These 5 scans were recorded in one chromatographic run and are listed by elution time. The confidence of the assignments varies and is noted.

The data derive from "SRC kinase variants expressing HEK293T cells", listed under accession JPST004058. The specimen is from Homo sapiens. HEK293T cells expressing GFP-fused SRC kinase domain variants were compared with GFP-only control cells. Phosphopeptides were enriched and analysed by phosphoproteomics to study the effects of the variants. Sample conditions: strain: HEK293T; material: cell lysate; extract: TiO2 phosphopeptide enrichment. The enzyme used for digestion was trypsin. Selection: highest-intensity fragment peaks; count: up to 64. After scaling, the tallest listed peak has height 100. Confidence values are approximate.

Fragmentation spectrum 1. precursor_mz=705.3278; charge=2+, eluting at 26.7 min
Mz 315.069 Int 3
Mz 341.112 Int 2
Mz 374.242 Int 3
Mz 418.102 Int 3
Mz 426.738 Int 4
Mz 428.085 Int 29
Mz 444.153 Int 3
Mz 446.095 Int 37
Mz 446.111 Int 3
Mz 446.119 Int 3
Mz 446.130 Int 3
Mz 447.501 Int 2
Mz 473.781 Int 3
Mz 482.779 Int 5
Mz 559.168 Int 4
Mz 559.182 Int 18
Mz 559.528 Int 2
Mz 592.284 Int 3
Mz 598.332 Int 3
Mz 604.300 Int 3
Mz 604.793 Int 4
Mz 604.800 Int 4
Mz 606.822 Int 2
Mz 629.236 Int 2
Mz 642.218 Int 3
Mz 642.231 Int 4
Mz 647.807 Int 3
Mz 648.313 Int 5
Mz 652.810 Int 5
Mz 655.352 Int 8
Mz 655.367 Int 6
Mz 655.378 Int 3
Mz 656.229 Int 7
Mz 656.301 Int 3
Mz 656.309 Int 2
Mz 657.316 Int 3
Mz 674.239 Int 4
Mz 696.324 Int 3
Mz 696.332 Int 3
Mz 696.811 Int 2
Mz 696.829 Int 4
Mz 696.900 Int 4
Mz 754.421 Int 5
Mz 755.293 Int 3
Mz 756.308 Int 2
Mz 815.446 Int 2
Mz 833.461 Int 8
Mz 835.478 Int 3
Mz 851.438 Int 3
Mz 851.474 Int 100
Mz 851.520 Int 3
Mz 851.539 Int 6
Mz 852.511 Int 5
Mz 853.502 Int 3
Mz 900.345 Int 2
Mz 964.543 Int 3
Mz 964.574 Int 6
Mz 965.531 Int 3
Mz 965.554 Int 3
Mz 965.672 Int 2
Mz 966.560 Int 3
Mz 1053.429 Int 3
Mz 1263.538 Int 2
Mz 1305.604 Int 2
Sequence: DSY(+79.97)LPVGSHNLK, probability 99%
Modifications: phosphorylation on Y3
Monoisotopic mass: 1408.6388 Da
Mass error: +1.6 ppm
Matched intensity: 68%
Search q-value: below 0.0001
Measured neutral mass: 1408.641 Da
Matched peaks:
Mz 315.069 Int 3 [?]
Mz 341.112 Int 2 [?]
Mz 374.242 Int 3 [y(3)]
Mz 418.102 Int 3 [a(3)]
Mz 426.738 Int 4 [?]
Mz 428.085 Int 29 [b(3)-H2O]
Mz 444.153 Int 3 [internal SY(+79.97)L]
Mz 446.095 Int 37 [b(3)]
Mz 446.111 Int 3 [?]
Mz 446.119 Int 3 [?]
Mz 446.130 Int 3 [?]
Mz 447.501 Int 2 [?]
Mz 473.781 Int 3 [y(9)-H2O²⁺]
Mz 482.779 Int 5 [y(9)²⁺]
Mz 559.168 Int 4 [?]
Mz 559.182 Int 18 [b(4)]
Mz 559.528 Int 2 [?]
Mz 592.284 Int 3 [internal PVGSHN]
Mz 598.332 Int 3 [y(5)]
Mz 604.300 Int 3 [y(10)²⁺]
Mz 604.793 Int 4 [?]
Mz 604.800 Int 4 [?]
Mz 606.822 Int 2 [?]
Mz 629.236 Int 2 [?]
Mz 642.218 Int 3 [?]
Mz 642.231 Int 4 [?]
Mz 647.807 Int 3 [y(11)²⁺]
Mz 648.313 Int 5 [y(11)²⁺+i]
Mz 652.810 Int 5 [?]
Mz 655.352 Int 8 [y(6)]
Mz 655.367 Int 6 [?]
Mz 655.378 Int 3 [?]
Mz 656.229 Int 7 [b(5)]
Mz 656.301 Int 3 [?]
Mz 656.309 Int 2 [?]
Mz 657.316 Int 3 [?]
Mz 674.239 Int 4 [?]
Mz 696.324 Int 3 [precursor-H2O²⁺]
Mz 696.332 Int 3 [?]
Mz 696.811 Int 2 [precursor-NH3²⁺]
Mz 696.829 Int 4 [precursor-H2O²⁺+i]
Mz 696.900 Int 4 [?]
Mz 754.421 Int 5 [y(7)]
Mz 755.293 Int 3 [b(6)]
Mz 756.308 Int 2 [?]
Mz 815.446 Int 2 [?]
Mz 833.461 Int 8 [y(8)-H2O]
Mz 835.478 Int 3 [?]
Mz 851.438 Int 3 [?]
Mz 851.474 Int 100 [y(8)]
Mz 851.520 Int 3 [?]
Mz 851.539 Int 6 [?]
Mz 852.511 Int 5 [?]
Mz 853.502 Int 3 [?]
Mz 900.345 Int 2 [?]
Mz 964.543 Int 3 [y(9)]
Mz 964.574 Int 6 [?]
Mz 965.531 Int 3 [?]
Mz 965.554 Int 3 [y(9)+i]
Mz 965.672 Int 2 [?]
Mz 966.560 Int 3 [y(9)+2i]
Mz 1053.429 Int 3 [?]
Mz 1263.538 Int 2 [b(11)]
Mz 1305.604 Int 2 [?]

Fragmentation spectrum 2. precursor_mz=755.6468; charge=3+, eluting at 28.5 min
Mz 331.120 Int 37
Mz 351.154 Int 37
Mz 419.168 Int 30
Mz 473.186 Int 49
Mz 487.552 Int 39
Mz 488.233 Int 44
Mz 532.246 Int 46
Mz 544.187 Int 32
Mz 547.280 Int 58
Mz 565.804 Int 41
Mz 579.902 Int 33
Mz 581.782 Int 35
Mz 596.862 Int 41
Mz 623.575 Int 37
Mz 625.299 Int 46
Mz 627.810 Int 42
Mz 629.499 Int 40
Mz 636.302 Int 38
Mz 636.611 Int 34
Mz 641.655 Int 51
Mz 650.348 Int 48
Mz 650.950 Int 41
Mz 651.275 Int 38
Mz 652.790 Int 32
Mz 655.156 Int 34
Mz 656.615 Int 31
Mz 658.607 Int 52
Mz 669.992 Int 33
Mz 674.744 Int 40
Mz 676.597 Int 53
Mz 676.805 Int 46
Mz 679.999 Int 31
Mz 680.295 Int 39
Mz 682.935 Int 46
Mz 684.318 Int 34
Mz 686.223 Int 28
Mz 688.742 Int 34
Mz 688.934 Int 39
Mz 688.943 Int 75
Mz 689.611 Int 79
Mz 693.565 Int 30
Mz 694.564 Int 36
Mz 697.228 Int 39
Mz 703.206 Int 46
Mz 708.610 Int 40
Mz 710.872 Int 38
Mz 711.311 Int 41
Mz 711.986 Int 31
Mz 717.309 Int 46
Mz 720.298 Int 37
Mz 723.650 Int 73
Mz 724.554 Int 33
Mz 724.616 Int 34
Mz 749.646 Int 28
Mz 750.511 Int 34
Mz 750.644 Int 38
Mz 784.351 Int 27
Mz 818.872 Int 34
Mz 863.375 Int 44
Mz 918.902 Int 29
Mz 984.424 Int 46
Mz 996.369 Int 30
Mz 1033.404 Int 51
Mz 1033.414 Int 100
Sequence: SLGGESS(+79.97)GGTT(+79.97)PVGSFHTEAAR, probability 25% or S(+79.97)LGGESSGGTT(+79.97)PVGSFHTEAAR, probability 25% or SLGGES(+79.97)SGGTT(+79.97)PVGSFHTEAAR, probability 10% or SLGGESS(+79.97)GGTTPVGS(+79.97)FHTEAAR, probability 10%
Measured neutral mass: 2263.919 Da
Matched peaks (top candidate):
Mz 331.120 Int 37 [?]
Mz 351.154 Int 37 [?]
Mz 419.168 Int 30 [?]
Mz 473.186 Int 49 [?]
Mz 487.552 Int 39 [?]
Mz 488.233 Int 44 [y(9)²⁺]
Mz 532.246 Int 46 [?]
Mz 544.187 Int 32 [?]
Mz 547.280 Int 58 [y(5)]
Mz 565.804 Int 41 [?]
Mz 579.902 Int 33 [?]
Mz 581.782 Int 35 [?]
Mz 596.862 Int 41 [?]
Mz 623.575 Int 37 [?]
Mz 625.299 Int 46 [?]
Mz 627.810 Int 42 [y(12)-H3PO4²⁺]
Mz 629.499 Int 40 [?]
Mz 636.302 Int 38 [?]
Mz 636.611 Int 34 [?]
Mz 641.655 Int 51 [?]
Mz 650.348 Int 48 [?]
Mz 650.950 Int 41 [?]
Mz 651.275 Int 38 [?]
Mz 652.790 Int 32 [?]
Mz 655.156 Int 34 [?]
Mz 656.615 Int 31 [?]
Mz 658.607 Int 52 [?]
Mz 669.992 Int 33 [?]
Mz 674.744 Int 40 [?]
Mz 676.597 Int 53 [?]
Mz 676.805 Int 46 [y(12)²⁺]
Mz 679.999 Int 31 [?]
Mz 680.295 Int 39 [?]
Mz 682.935 Int 46 [?]
Mz 684.318 Int 34 [?]
Mz 686.223 Int 28 [?]
Mz 688.742 Int 34 [?]
Mz 688.934 Int 39 [?]
Mz 688.943 Int 75 [y(20)³⁺]
Mz 689.611 Int 79 [?]
Mz 693.565 Int 30 [?]
Mz 694.564 Int 36 [?]
Mz 697.228 Int 39 [?]
Mz 703.206 Int 46 [?]
Mz 708.610 Int 40 [?]
Mz 710.872 Int 38 [?]
Mz 711.311 Int 41 [?]
Mz 711.986 Int 31 [?]
Mz 717.309 Int 46 [?]
Mz 720.298 Int 37 [?]
Mz 723.650 Int 73 [?]
Mz 724.554 Int 33 [?]
Mz 724.616 Int 34 [?]
Mz 749.646 Int 28 [precursor-H2O³⁺]
Mz 750.511 Int 34 [?]
Mz 750.644 Int 38 [?]
Mz 784.351 Int 27 [y(15)²⁺]
Mz 818.872 Int 34 [y(16)-H3PO4²⁺]
Mz 863.375 Int 44 [?]
Mz 918.902 Int 29 [?]
Mz 984.424 Int 46 [?]
Mz 996.369 Int 30 [b(11)-H3PO4]
Mz 1033.404 Int 51 [?]
Mz 1033.414 Int 100 [?]

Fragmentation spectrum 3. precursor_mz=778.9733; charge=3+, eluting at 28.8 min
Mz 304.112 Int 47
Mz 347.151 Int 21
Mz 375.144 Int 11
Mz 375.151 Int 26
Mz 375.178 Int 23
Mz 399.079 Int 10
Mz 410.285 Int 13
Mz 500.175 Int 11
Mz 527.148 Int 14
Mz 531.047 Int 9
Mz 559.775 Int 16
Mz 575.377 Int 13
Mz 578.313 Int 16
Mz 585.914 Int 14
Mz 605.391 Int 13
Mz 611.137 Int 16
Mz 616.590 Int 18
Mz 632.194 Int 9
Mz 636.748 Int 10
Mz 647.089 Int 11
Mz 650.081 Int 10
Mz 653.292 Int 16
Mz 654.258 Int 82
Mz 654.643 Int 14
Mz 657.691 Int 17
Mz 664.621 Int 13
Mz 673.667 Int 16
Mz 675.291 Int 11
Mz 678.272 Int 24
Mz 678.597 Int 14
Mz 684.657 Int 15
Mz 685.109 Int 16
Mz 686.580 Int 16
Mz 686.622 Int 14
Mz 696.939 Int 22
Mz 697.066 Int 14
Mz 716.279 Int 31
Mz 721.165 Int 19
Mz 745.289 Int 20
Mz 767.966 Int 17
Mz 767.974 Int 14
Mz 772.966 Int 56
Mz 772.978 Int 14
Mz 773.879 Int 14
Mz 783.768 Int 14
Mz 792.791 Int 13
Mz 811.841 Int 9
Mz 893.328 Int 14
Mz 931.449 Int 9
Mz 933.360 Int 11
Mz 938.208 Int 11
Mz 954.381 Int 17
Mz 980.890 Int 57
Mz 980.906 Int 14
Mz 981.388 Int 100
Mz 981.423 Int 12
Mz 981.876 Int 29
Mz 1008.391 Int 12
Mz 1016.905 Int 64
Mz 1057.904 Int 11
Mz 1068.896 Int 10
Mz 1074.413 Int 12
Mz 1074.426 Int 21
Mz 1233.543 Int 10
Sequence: TSDAPY(+79.97)DSADDWSEHISSSGK, probability 55%
Measured neutral mass: 2333.898 Da
Matched peaks:
Mz 304.112 Int 47 [b(3)]
Mz 347.151 Int 21 [?]
Mz 375.144 Int 11 [?]
Mz 375.151 Int 26 [b(4)]
Mz 375.178 Int 23 [?]
Mz 399.079 Int 10 [?]
Mz 410.285 Int 13 [?]
Mz 500.175 Int 11 [?]
Mz 527.148 Int 14 [?]
Mz 531.047 Int 9 [?]
Mz 559.775 Int 16 [?]
Mz 575.377 Int 13 [?]
Mz 578.313 Int 16 [y(6)]
Mz 585.914 Int 14 [?]
Mz 605.391 Int 13 [?]
Mz 611.137 Int 16 [?]
Mz 616.590 Int 18 [?]
Mz 632.194 Int 9 [?]
Mz 636.748 Int 10 [?]
Mz 647.089 Int 11 [?]
Mz 650.081 Int 10 [?]
Mz 653.292 Int 16 [?]
Mz 654.258 Int 82 [?]
Mz 654.643 Int 14 [?]
Mz 657.691 Int 17 [?]
Mz 664.621 Int 13 [?]
Mz 673.667 Int 16 [?]
Mz 675.291 Int 11 [?]
Mz 678.272 Int 24 [?]
Mz 678.597 Int 14 [?]
Mz 684.657 Int 15 [?]
Mz 685.109 Int 16 [?]
Mz 686.580 Int 16 [?]
Mz 686.622 Int 14 [?]
Mz 696.939 Int 22 [?]
Mz 697.066 Int 14 [?]
Mz 716.279 Int 31 [y(19)³⁺]
Mz 721.165 Int 19 [?]
Mz 745.289 Int 20 [y(20)³⁺]
Mz 767.966 Int 17 [?]
Mz 767.974 Int 14 [?]
Mz 772.966 Int 56 [precursor-H2O³⁺]
Mz 772.978 Int 14 [?]
Mz 773.879 Int 14 [?]
Mz 783.768 Int 14 [?]
Mz 792.791 Int 13 [?]
Mz 811.841 Int 9 [?]
Mz 893.328 Int 14 [?]
Mz 931.449 Int 9 [y(9)]
Mz 933.360 Int 11 [?]
Mz 938.208 Int 11 [?]
Mz 954.381 Int 17 [?]
Mz 980.890 Int 57 [y(17)²⁺]
Mz 980.906 Int 14 [?]
Mz 981.388 Int 100 [y(17)²⁺+i]
Mz 981.423 Int 12 [?]
Mz 981.876 Int 29 [?]
Mz 1008.391 Int 12 [?]
Mz 1016.905 Int 64 [?]
Mz 1057.904 Int 11 [?]
Mz 1068.896 Int 10 [?]
Mz 1074.413 Int 12 [?]
Mz 1074.426 Int 21 [?]
Mz 1233.543 Int 10 [?]

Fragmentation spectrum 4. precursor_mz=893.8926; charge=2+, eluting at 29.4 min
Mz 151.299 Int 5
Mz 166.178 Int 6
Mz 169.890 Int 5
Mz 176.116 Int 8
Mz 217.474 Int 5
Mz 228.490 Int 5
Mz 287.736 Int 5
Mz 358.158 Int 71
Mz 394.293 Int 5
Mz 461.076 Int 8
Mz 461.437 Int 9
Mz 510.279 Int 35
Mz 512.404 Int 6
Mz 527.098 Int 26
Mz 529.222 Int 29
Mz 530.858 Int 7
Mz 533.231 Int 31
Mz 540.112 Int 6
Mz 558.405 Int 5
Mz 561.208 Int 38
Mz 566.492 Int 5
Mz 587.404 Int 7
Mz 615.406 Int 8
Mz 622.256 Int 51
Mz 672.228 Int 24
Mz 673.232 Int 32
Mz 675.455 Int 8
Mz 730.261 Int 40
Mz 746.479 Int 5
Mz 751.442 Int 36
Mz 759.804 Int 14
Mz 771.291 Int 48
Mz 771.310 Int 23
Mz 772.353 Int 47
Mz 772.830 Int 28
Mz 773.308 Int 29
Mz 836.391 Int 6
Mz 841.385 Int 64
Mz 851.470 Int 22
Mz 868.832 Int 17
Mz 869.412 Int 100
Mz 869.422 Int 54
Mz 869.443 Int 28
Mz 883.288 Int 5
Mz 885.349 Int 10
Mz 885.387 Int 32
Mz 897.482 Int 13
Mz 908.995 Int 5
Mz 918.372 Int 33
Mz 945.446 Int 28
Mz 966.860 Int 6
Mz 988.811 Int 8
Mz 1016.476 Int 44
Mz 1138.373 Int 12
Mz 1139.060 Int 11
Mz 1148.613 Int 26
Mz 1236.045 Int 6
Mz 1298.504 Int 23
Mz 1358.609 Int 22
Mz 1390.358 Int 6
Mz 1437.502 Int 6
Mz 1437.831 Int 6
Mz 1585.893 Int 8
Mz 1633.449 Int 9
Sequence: LEDAY(+79.97)VFPGDGASHTK, probability 90%
Modifications: phosphorylation on Y5
Monoisotopic mass: 1785.7611 Da
Mass error: +5.3 ppm
Matched intensity: 35%
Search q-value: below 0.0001
Measured neutral mass: 1785.771 Da
Matched peaks:
Mz 151.299 Int 5 [?]
Mz 166.178 Int 6 [?]
Mz 169.890 Int 5 [?]
Mz 176.116 Int 8 [?]
Mz 217.474 Int 5 [?]
Mz 228.490 Int 5 [?]
Mz 287.736 Int 5 [?]
Mz 358.158 Int 71 [b(3)]
Mz 394.293 Int 5 [?]
Mz 461.076 Int 8 [?]
Mz 461.437 Int 9 [?]
Mz 510.279 Int 35 [?]
Mz 512.404 Int 6 [?]
Mz 527.098 Int 26 [?]
Mz 529.222 Int 29 [?]
Mz 530.858 Int 7 [?]
Mz 533.231 Int 31 [?]
Mz 540.112 Int 6 [?]
Mz 558.405 Int 5 [?]
Mz 561.208 Int 38 [internal AY(+79.97)VF]
Mz 566.492 Int 5 [?]
Mz 587.404 Int 7 [?]
Mz 615.406 Int 8 [?]
Mz 622.256 Int 51 [?]
Mz 672.228 Int 24 [b(5)]
Mz 673.232 Int 32 [?]
Mz 675.455 Int 8 [?]
Mz 730.261 Int 40 [?]
Mz 746.479 Int 5 [?]
Mz 751.442 Int 36 [?]
Mz 759.804 Int 14 [?]
Mz 771.291 Int 48 [b(6)]
Mz 771.310 Int 23 [?]
Mz 772.353 Int 47 [y(8)]
Mz 772.830 Int 28 [y(14)²⁺]
Mz 773.308 Int 29 [?]
Mz 836.391 Int 6 [?]
Mz 841.385 Int 64 [?]
Mz 851.470 Int 22 [?]
Mz 868.832 Int 17 [?]
Mz 869.412 Int 100 [y(9)]
Mz 869.422 Int 54 [?]
Mz 869.443 Int 28 [?]
Mz 883.288 Int 5 [?]
Mz 885.349 Int 10 [?]
Mz 885.387 Int 32 [precursor-NH3²⁺]
Mz 897.482 Int 13 [?]
Mz 908.995 Int 5 [?]
Mz 918.372 Int 33 [b(7)]
Mz 945.446 Int 28 [?]
Mz 966.860 Int 6 [?]
Mz 988.811 Int 8 [?]
Mz 1016.476 Int 44 [y(10)]
Mz 1138.373 Int 12 [?]
Mz 1139.060 Int 11 [?]
Mz 1148.613 Int 26 [?]
Mz 1236.045 Int 6 [?]
Mz 1298.504 Int 23 [?]
Mz 1358.609 Int 22 [?]
Mz 1390.358 Int 6 [?]
Mz 1437.502 Int 6 [?]
Mz 1437.831 Int 6 [?]
Mz 1585.893 Int 8 [?]
Mz 1633.449 Int 9 [?]

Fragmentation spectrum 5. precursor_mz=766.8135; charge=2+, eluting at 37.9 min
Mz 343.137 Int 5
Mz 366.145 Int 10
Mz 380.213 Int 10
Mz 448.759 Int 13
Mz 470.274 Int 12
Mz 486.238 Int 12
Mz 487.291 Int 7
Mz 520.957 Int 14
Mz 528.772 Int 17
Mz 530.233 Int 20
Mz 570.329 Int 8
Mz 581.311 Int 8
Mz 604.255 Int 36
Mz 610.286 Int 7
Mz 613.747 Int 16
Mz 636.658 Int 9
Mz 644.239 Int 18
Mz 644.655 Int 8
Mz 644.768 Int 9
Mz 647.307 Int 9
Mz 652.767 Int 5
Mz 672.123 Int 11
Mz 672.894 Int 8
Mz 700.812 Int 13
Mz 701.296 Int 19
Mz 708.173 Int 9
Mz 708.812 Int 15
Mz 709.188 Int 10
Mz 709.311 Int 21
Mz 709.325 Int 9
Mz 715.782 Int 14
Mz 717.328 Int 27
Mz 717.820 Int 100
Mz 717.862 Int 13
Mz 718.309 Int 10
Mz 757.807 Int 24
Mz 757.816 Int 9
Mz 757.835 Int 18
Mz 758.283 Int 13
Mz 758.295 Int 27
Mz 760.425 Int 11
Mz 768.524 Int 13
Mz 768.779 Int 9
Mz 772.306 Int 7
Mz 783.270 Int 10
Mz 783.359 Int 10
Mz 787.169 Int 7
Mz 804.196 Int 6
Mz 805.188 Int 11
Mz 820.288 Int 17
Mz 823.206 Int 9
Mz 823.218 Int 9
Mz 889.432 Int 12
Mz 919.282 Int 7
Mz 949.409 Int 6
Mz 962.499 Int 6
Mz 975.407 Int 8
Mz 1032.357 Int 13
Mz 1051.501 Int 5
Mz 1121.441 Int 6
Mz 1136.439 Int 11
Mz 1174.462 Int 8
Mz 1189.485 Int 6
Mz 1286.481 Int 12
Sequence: SSPSTGSLDS(+79.97)GNESK, probability 25% or SSPSTGSLDSGNES(+79.97)K, probability 15% or SSPSTGS(+79.97)LDSGNESK, probability 10%
Measured neutral mass: 1531.612 Da
Matched peaks (top candidate):
Mz 343.137 Int 5 [?]
Mz 366.145 Int 10 [?]
Mz 380.213 Int 10 [?]
Mz 448.759 Int 13 [?]
Mz 470.274 Int 12 [?]
Mz 486.238 Int 12 [?]
Mz 487.291 Int 7 [?]
Mz 520.957 Int 14 [?]
Mz 528.772 Int 17 [?]
Mz 530.233 Int 20 [?]
Mz 570.329 Int 8 [?]
Mz 581.311 Int 8 [?]
Mz 604.255 Int 36 [b(7)]
Mz 610.286 Int 7 [?]
Mz 613.747 Int 16 [?]
Mz 636.658 Int 9 [?]
Mz 644.239 Int 18 [?]
Mz 644.655 Int 8 [?]
Mz 644.768 Int 9 [?]
Mz 647.307 Int 9 [?]
Mz 652.767 Int 5 [?]
Mz 672.123 Int 11 [?]
Mz 672.894 Int 8 [?]
Mz 700.812 Int 13 [?]
Mz 701.296 Int 19 [?]
Mz 708.173 Int 9 [?]
Mz 708.812 Int 15 [?]
Mz 709.188 Int 10 [?]
Mz 709.311 Int 21 [?]
Mz 709.325 Int 9 [?]
Mz 715.782 Int 14 [?]
Mz 717.328 Int 27 [b(8)]
Mz 717.820 Int 100 [precursor-H3PO4²⁺]
Mz 717.862 Int 13 [?]
Mz 718.309 Int 10 [y(7)-H3PO4]
Mz 757.807 Int 24 [precursor-H2O²⁺]
Mz 757.816 Int 9 [?]
Mz 757.835 Int 18 [?]
Mz 758.283 Int 13 [?]
Mz 758.295 Int 27 [precursor-NH3²⁺]
Mz 760.425 Int 11 [?]
Mz 768.524 Int 13 [?]
Mz 768.779 Int 9 [?]
Mz 772.306 Int 7 [?]
Mz 783.270 Int 10 [?]
Mz 783.359 Int 10 [?]
Mz 787.169 Int 7 [?]
Mz 804.196 Int 6 [?]
Mz 805.188 Int 11 [?]
Mz 820.288 Int 17 [?]
Mz 823.206 Int 9 [?]
Mz 823.218 Int 9 [?]
Mz 889.432 Int 12 [?]
Mz 919.282 Int 7 [?]
Mz 949.409 Int 6 [?]
Mz 962.499 Int 6 [?]
Mz 975.407 Int 8 [?]
Mz 1032.357 Int 13 [?]
Mz 1051.501 Int 5 [?]
Mz 1121.441 Int 6 [?]
Mz 1136.439 Int 11 [?]
Mz 1174.462 Int 8 [y(11)]
Mz 1189.485 Int 6 [?]
Mz 1286.481 Int 12 [?]